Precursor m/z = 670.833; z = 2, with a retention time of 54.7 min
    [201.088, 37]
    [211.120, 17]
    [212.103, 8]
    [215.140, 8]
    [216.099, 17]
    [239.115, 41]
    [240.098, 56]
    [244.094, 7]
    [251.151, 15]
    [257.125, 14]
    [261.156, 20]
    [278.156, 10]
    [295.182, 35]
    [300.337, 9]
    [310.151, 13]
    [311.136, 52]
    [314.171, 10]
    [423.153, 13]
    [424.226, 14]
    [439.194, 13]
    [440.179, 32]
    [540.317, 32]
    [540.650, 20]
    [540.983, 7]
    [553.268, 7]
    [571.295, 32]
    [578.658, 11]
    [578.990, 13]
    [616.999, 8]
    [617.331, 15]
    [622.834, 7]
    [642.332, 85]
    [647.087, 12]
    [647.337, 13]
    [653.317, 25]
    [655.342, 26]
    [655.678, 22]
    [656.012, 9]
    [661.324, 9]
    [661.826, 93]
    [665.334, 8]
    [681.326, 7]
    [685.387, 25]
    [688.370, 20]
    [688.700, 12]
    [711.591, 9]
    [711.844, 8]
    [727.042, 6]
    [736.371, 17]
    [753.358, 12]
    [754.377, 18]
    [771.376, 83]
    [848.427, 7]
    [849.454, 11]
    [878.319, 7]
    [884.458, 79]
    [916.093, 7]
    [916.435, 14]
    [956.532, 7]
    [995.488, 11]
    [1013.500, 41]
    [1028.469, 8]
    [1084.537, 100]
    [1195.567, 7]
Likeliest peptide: QQAELEAFENR[+6.0201]
Probability: 99%
Other contenders: nothing close
Modifications: a heavy SILAC label on R11 | Formula: C50[13C]6H87N17O21 | Theoretical neutral mass: 1339.6464 Da | Explained intensity: 65% | Bonds covered: 8 of 10 | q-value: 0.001
Peaks accounted for: 201.088 [int. AE], 216.099 [int. EN-28], 239.115 [b2-18], 240.098 [b2-17], 244.094 [int. EN], 257.125 [b2], 278.156 [y2-17], 295.182 [y2], 310.151 [b3-18], 311.136 [b3-17], 314.171 [int. AEL], 424.226 [y3], 439.194 [b4-18], 440.179 [b4-17], 553.268 [b5-17], 571.295 [y4], 642.332 [y5], 661.826 [p-18^2+], 681.326 [b6-18], 753.358 [y6-18], 771.376 [y6], 884.458 [y7], 995.488 [y8-18], 1013.500 [y8], 1028.469 [b9-18], 1084.537 [y9], 1195.567 [y10-17]

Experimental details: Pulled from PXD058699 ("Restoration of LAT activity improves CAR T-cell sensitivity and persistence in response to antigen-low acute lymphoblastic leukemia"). The sample was obtained from Homo sapiens. Recorded for this sample: strain: Jurkat (CD22BBz CAR clone) co-incubated with NALM6; material: cells; time: 15 min co-incubation; extract: phosphopeptides (TiO2 and Fe-NTA enrichment); fraction: high pH fraction 11. Proteolytic enzyme: trypsin. For these measurements the instrument was Q Exactive HF-X and fragmentation was done by HCD.